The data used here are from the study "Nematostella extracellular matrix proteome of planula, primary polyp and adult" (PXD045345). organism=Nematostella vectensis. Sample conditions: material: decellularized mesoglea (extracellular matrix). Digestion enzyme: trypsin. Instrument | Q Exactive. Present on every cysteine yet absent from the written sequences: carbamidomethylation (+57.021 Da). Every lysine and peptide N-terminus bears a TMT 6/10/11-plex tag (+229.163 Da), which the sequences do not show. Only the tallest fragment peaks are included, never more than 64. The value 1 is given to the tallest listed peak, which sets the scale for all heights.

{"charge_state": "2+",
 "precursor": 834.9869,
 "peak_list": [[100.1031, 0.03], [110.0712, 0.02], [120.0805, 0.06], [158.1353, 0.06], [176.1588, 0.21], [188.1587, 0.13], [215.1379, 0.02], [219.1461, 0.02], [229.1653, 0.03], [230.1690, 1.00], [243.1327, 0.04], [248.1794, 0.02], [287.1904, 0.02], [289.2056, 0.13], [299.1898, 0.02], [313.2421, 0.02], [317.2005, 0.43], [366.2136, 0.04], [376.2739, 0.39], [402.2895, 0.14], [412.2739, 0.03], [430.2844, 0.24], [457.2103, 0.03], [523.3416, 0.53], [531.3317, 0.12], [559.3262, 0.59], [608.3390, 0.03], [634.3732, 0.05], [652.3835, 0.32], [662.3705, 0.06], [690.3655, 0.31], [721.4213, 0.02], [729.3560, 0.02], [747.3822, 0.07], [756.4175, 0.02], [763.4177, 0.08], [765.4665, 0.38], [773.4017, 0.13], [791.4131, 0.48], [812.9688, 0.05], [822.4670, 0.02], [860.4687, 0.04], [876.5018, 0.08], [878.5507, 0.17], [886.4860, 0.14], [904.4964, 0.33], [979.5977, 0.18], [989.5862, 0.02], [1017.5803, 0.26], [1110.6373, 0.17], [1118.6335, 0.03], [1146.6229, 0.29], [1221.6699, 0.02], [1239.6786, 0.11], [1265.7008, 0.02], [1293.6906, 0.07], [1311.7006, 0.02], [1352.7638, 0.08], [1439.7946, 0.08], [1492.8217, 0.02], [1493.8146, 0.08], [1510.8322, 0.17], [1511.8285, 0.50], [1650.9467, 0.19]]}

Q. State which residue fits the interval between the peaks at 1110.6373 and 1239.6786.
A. The difference is 129.0413, which corresponds to glutamate (E), residue mass 129.0426.

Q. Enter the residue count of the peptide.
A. 10 residues in total.

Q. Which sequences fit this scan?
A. SLEMTILEFK - 99%

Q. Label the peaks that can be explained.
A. 376.2739 y1+ | 523.3416 y2+ | 652.3835 y3+ | 765.4665 y4+ | 878.5507 y5+ | 979.5977 y6+ | 1110.6373 y7+ | 1239.6786 y8+ | 1352.7638 y9+ | 317.2005 b1+ | 430.2844 b2+ | 559.3262 b3+ | 690.3655 b4+ | 791.4131 b5+ | 904.4964 b6+ | 1017.5803 b7+ | 1146.6229 b8+ | 1293.6906 b9+ | 634.3732 y3-H2O+ | 1221.6699 y8-H2O+ | 412.2739 b2-H2O+ | 773.4017 b5-H2O+ | 886.4860 b6-H2O+ | 289.2056 a1+ | 402.2895 a2+ | 531.3317 a3+ | 662.3705 a4+ | 763.4177 a5+ | 876.5018 a6+ | 989.5862 a7+ | 1118.6335 a8+ | 1265.7008 a9+ | 215.1379 internal-TI | 243.1327 internal-LE | 120.0805 imm. F | 230.1690 intact tag

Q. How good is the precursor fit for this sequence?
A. From the calculated m/z, 834.9860, an error of +1.1 ppm follows.

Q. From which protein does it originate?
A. COMM domain-containing protein 6 (NEMVEDRAFT_v1g243323, A7S761), residues 172 to 181.